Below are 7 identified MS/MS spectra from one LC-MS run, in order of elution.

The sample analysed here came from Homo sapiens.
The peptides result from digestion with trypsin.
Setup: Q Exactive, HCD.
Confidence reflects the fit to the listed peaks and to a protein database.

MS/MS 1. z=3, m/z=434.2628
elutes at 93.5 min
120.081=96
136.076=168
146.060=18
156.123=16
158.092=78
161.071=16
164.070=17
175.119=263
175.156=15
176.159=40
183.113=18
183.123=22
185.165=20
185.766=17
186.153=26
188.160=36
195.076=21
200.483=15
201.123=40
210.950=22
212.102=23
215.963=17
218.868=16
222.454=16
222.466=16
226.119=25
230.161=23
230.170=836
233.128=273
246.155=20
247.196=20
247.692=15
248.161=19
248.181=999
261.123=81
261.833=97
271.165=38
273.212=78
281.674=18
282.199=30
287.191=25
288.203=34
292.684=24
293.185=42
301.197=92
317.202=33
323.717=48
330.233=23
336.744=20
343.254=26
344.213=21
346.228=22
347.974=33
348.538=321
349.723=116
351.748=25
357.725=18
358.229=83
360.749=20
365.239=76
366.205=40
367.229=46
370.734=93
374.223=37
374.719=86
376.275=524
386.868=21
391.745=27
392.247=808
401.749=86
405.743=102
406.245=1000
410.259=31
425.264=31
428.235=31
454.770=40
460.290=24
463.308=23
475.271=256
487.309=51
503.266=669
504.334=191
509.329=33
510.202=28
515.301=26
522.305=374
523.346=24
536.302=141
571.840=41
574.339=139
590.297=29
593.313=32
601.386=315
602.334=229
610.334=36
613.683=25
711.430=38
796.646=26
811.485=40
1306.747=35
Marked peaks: intact tag at 230.170 | y3-NH3++ at 292.684 | y3-NH3++ isotope at 293.185 | y3++ at 301.197 | b1 at 317.202 | a2 at 346.228 | y4++ at 349.723 | b2 at 374.223 | y1 at 376.275 | y6-H2O++ at 454.770 | a3 at 475.271 | y2-NH3 at 487.309 | b3 at 503.266 | y2 at 504.334 | a4 at 574.339 | y3 at 601.386 | b4 at 602.334
Top candidate: [TMT6plex]-SGEVPPQK[TMT6plex] with an M+1 precursor
Conf.: secure, 99%
Modifications: a TMT 6/10/11-plex tag on the N-terminus and a TMT 6/10/11-plex tag on K8

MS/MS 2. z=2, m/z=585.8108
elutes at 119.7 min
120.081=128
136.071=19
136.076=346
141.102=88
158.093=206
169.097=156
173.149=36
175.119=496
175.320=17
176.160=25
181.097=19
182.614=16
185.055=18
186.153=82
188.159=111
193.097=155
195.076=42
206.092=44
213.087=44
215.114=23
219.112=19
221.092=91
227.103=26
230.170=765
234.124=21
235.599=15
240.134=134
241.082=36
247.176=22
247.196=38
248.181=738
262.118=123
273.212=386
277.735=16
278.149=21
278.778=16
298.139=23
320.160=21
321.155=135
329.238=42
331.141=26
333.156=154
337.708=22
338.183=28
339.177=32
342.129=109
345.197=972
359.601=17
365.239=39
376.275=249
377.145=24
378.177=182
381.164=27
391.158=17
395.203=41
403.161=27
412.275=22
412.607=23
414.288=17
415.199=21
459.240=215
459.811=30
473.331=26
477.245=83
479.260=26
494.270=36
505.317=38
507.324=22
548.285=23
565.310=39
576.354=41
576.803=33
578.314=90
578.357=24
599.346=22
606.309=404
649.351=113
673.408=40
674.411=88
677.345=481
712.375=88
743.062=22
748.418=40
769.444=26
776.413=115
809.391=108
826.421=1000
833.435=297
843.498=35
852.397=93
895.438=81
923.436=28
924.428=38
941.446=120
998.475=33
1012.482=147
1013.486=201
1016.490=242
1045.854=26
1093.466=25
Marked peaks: F immonium at 120.081 | Y immonium at 136.076 | y1-NH3 at 158.093 | y1 at 175.119 | internal GY-CO at 193.097 | internal FA at 219.112 | internal GY at 221.092 | intact tag at 230.170 | internal NF-CO at 234.124 | internal NF at 262.118 | internal VGY at 320.160 | y2-NH3 at 321.155 | internal NFA at 333.156 | y2 at 338.183 | b1 at 345.197 | y3-NH3 at 378.177 | y3 at 395.203 | b2 at 459.240 | y4-NH3 at 477.245 | y4 at 494.270 | y5-NH3 at 548.285 | y5 at 565.310 | p-H2O++ at 576.803 | a3 at 578.314 | b3 at 606.309 | a4 at 649.351 | b4 at 677.345 | y6 at 712.375 | a5 at 748.418 | b5 at 776.413 | y7-NH3 at 809.391 | y7 at 826.421 | b6 at 833.435
Top candidate: [TMT6plex]-N[Deamidated]NFAVGYR
Conf.: secure, 99%
Modifications: a TMT 6/10/11-plex tag on the N-terminus and deamidation on N1
Error: +3.3 ppm

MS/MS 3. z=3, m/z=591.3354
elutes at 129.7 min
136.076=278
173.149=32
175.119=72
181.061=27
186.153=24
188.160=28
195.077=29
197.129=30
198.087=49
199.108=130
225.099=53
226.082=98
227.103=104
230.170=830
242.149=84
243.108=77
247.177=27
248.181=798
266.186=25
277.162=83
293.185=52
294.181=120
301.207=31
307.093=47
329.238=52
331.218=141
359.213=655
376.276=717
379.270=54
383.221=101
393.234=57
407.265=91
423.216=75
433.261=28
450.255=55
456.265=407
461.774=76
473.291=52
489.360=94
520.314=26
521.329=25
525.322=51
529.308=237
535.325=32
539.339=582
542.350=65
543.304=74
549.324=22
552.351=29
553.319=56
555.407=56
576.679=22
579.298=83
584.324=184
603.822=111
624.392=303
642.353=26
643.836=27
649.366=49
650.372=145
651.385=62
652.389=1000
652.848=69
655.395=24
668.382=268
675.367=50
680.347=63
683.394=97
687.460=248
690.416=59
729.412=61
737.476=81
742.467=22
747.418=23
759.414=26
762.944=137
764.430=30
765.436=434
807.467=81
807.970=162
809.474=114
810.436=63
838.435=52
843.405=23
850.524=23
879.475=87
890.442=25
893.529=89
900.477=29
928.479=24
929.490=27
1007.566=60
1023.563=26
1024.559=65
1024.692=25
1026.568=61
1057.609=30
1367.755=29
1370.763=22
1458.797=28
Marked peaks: Y immonium at 136.076 | internal PV at 197.129 | internal PE-CO at 199.108 | internal PE at 227.103 | intact tag at 230.170 | internal IQ at 242.149 | internal QN at 243.108 | internal PPV at 294.181 | a1 at 331.218 | b1 at 359.213 | y1 at 376.276 | y4++ at 383.221 | internal PPVI at 407.265 | b2 at 456.265 | y2-H2O at 521.329 | a3 at 525.322 | internal PPVIQ at 535.325 | y2 at 539.339 | b3 at 553.319 | a4 at 624.392 | internal PPVIQN at 649.366 | y3-H2O at 650.372 | b4 at 652.389 | y3 at 668.382 | y4-H2O at 747.418 | y4 at 765.436 | y5 at 879.475 | b6 at 893.529 | b7 at 1007.566
Top candidate: [TMT6plex]-EPPVIQNPEYK[TMT6plex]
Conf.: secure, 99%
Modifications: a TMT 6/10/11-plex tag on the N-terminus and a TMT 6/10/11-plex tag on K11
Error: -4.4 ppm

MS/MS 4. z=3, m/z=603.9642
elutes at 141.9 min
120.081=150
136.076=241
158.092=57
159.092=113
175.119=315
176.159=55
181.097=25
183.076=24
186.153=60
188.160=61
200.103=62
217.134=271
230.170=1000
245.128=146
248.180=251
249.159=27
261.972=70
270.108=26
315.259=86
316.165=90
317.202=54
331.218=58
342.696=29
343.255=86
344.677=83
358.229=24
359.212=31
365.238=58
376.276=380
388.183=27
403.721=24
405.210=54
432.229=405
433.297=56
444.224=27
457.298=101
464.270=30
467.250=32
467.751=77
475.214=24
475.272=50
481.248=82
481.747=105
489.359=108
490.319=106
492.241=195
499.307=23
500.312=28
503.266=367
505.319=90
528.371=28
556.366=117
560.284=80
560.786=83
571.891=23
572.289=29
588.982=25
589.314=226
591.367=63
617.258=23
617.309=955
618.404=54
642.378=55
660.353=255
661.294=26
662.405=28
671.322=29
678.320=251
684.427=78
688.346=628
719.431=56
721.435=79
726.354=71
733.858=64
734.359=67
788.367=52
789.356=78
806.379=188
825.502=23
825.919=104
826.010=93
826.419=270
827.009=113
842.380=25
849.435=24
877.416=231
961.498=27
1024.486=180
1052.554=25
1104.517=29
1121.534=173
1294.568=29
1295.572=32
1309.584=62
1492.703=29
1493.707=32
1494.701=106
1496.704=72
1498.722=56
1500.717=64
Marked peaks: F immonium at 120.081 | y1-NH3 at 158.092 | W immonium at 159.092 | y1 at 175.119 | internal AQ at 200.103 | internal PF-CO at 217.134 | intact tag at 230.170 | internal PF at 245.128 | internal APF at 316.165 | b1 at 317.202 | y3-NH3 at 388.183 | y3 at 405.210 | b2 at 432.229 | internal PFAQ at 444.224 | y4-NH3 at 475.214 | a3 at 475.272 | y4 at 492.241 | b3 at 503.266 | a4 at 589.314 | b4 at 617.309 | a5 at 660.353 | y5-NH3 at 661.294 | b5-NH3 at 671.322 | y5 at 678.320 | b5 at 688.346 | y6-H2O at 788.367 | y6-NH3 at 789.356 | y6 at 806.379 | y7 at 877.416 | y8 at 1024.486 | y9-NH3 at 1104.517 | y9 at 1121.534
Top candidate: [TMT6plex]-SDANAPFAQWSTER with an M+1 precursor
Conf.: secure, 99%
Modifications: a TMT 6/10/11-plex tag on the N-terminus

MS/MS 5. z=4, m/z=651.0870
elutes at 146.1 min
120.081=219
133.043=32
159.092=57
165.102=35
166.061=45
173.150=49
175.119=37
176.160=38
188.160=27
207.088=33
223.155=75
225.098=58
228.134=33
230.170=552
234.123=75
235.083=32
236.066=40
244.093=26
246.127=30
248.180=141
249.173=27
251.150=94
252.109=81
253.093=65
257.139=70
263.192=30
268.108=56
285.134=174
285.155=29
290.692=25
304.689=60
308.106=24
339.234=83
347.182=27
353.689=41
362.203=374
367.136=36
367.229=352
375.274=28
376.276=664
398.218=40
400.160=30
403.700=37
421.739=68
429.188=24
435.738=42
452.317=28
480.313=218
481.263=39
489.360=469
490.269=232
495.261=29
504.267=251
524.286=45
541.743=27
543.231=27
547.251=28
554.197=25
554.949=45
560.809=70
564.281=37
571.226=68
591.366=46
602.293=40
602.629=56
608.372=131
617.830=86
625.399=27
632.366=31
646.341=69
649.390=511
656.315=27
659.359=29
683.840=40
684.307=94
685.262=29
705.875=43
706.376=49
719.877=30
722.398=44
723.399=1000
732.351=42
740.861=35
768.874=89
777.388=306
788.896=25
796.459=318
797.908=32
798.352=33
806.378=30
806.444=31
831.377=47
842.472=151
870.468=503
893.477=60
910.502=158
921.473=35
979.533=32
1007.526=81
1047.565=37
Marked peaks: F immonium at 120.081 | C(cam) immonium at 133.043 | internal HL-CO at 223.155 | internal DH-CO at 225.098 | internal LN at 228.134 | intact tag at 230.170 | internal QD at 244.093 | internal HL at 251.150 | internal HN at 252.109 | internal DH at 253.093 | internal FH-CO at 257.139 | internal FH at 285.134 | internal LNG at 285.155 | b3++ at 304.689 | internal FC[Carbamidomethyl] at 308.106 | a1 at 339.234 | b4-NH3++ at 353.689 | b4++ at 362.203 | internal DHN at 367.136 | b1 at 367.229 | y1 at 376.276 | internal FHL at 398.218 | internal DFH at 400.160 | b5++ at 435.738 | a2 at 452.317 | b2 at 480.313 | y2 at 489.360 | b6-H2O++ at 495.261 | b6++ at 504.267 | y6++ at 524.286 | b7++ at 560.809 | b12+++ at 564.281 | b13+++ at 602.293 | b13+++ isotope at 602.629 | b3 at 608.372 | b8++ at 617.830 | y3-NH3 at 632.366 | b9++ at 646.341 | y3 at 649.390 | y9++ at 683.840 | b4-NH3 at 706.376 | b10++ at 719.877 | b4 at 723.399 | y10-NH3++ at 732.351 | y10++ at 740.861 | b11-NH3++ at 768.874 | b11++ at 777.388 | y11-NH3++ at 788.896 | y4 at 796.459 | a5 at 842.472 | b5 at 870.468 | y5-NH3 at 893.477 | y5 at 910.502 | a6 at 979.533 | b6 at 1007.526 | y6 at 1047.565
Top candidate: [TMT6plex]-HLQDFHLNGFDHNFC[Carbamidomethyl]LK[TMT6plex] with an M+1 precursor
Conf.: secure, 99%
Modifications: a TMT 6/10/11-plex tag on the N-terminus, carbamidomethylation on C15 and a TMT 6/10/11-plex tag on K17

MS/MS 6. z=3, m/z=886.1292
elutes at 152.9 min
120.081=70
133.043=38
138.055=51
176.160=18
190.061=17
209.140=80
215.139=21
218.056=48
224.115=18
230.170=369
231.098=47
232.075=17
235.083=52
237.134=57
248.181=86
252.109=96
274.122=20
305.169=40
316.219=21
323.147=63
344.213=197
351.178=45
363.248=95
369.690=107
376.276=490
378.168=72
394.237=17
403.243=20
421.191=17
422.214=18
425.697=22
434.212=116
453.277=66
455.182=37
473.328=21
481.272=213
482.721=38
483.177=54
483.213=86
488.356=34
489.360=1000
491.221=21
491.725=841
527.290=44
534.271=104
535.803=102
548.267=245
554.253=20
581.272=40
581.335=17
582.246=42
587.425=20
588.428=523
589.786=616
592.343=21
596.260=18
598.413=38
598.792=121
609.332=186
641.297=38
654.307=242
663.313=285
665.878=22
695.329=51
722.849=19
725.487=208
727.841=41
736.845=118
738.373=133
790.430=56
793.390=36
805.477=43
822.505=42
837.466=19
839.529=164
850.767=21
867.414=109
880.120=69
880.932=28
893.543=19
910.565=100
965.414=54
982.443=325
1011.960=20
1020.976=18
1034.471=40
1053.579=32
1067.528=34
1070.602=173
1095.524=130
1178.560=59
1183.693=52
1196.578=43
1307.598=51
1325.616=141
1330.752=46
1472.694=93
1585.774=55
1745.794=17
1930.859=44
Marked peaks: F immonium at 120.081 | C(cam) immonium at 133.043 | internal HV-CO at 209.140 | internal LT at 215.139 | internal NH-CO at 224.115 | intact tag at 230.170 | internal TE at 231.098 | internal C[Carbamidomethyl]A at 232.075 | internal HV at 237.134 | internal NH at 252.109 | internal LC[Carbamidomethyl] at 274.122 | b3++ at 305.169 | a1 at 316.219 | internal ANH at 323.147 | b1 at 344.213 | internal NHV at 351.178 | y4++ at 363.248 | b4++ at 369.690 | y1 at 376.276 | internal TEF at 378.168 | internal FLC[Carbamidomethyl] at 421.191 | internal ANHV at 422.214 | b5-NH3++ at 425.697 | b5++ at 434.212 | a2 at 453.277 | b2 at 481.272 | b6-H2O++ at 482.721 | internal C[Carbamidomethyl]ANH at 483.177 | b6-NH3++ at 483.213 | y2 at 489.360 | b6++ at 491.725 | y7-NH3++ at 527.290 | y7++ at 535.803 | b7++ at 548.267 | a3 at 581.335 | y3 at 588.428 | b8-H2O++ at 589.786 | y8++ at 592.343 | b8++ at 598.792 | b3 at 609.332 | b9-H2O++ at 654.307 | b9++ at 663.313 | y9++ at 665.878 | y4 at 725.487 | b10-H2O++ at 727.841 | b10++ at 736.845 | b4 at 738.373 | b11++ at 793.390 | y5-NH3 at 822.505 | y12++ at 837.466 | y5 at 839.529 | b5 at 867.414 | p-NH3+++ at 880.120 | y6-NH3 at 893.543 | y6 at 910.565 | b6-NH3 at 965.414 | b6 at 982.443 | b15++ at 1034.471 | y7-NH3 at 1053.579 | a7 at 1067.528 | y7 at 1070.602 | b7 at 1095.524 | b8-H2O at 1178.560 | y8 at 1183.693 | b8 at 1196.578 | b9-H2O at 1307.598 | b9 at 1325.616 | y9 at 1330.752 | b10 at 1472.694 | b11 at 1585.774 | b12 at 1745.794
Top candidate: [TMT6plex]-NHQEEDLTEFLC[Carbamidomethyl]ANHVLK[TMT6plex] with an M+1 precursor
Conf.: secure, 99%
Modifications: a TMT 6/10/11-plex tag on the N-terminus, carbamidomethylation on C12 and a TMT 6/10/11-plex tag on K18

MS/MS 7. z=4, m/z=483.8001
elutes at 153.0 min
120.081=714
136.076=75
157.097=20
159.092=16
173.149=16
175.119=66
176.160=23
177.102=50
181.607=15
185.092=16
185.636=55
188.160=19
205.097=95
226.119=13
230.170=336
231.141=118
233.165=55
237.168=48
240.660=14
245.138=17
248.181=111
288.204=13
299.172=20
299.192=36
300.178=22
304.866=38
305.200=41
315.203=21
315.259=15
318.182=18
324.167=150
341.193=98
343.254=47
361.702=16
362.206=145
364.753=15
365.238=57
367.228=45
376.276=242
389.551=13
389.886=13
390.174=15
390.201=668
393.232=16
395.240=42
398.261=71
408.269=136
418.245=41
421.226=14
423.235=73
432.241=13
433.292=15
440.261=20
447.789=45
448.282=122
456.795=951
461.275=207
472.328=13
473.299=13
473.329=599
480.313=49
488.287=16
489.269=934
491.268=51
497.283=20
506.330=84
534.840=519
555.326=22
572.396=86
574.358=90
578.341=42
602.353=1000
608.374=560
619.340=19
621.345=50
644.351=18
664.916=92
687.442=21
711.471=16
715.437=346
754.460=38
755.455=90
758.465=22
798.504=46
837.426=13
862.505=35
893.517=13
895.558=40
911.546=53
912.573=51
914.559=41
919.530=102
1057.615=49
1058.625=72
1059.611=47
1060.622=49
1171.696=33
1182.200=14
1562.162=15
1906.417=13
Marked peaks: F immonium at 120.081 | internal GV at 157.097 | internal FG-CO at 177.102 | internal PS at 185.092 | internal FG at 205.097 | intact tag at 230.170 | y2++ at 237.168 | y6+++ at 304.866 | y6+++ isotope at 305.200 | internal IFG at 318.182 | internal PSR at 341.193 | a1 at 362.206 | y4++ at 364.753 | y1 at 376.276 | b1 at 390.201 | y5++ at 408.269 | internal VPSR at 440.261 | y6-H2O++ at 447.789 | y6-NH3++ at 448.282 | y6++ at 456.795 | a2 at 461.275 | y2 at 473.329 | b2 at 489.269 | y7++ at 506.330 | y8++ at 534.840 | y3 at 572.396 | a3 at 574.358 | b3 at 602.353 | y9++ at 608.374 | y10++ at 664.916 | a4 at 687.442 | y4-NH3 at 711.471 | b4 at 715.437 | y5-NH3 at 798.504 | b5 at 862.505 | y6-NH3 at 895.558 | b6 at 919.530
Top candidate: [TMT6plex]-C[Carbamidomethyl]VLIFGVPSRVPK[TMT6plex] with an M+2 precursor
Conf.: secure, 99%
Modifications: a TMT 6/10/11-plex tag on the N-terminus, carbamidomethylation on C1 and a TMT 6/10/11-plex tag on K13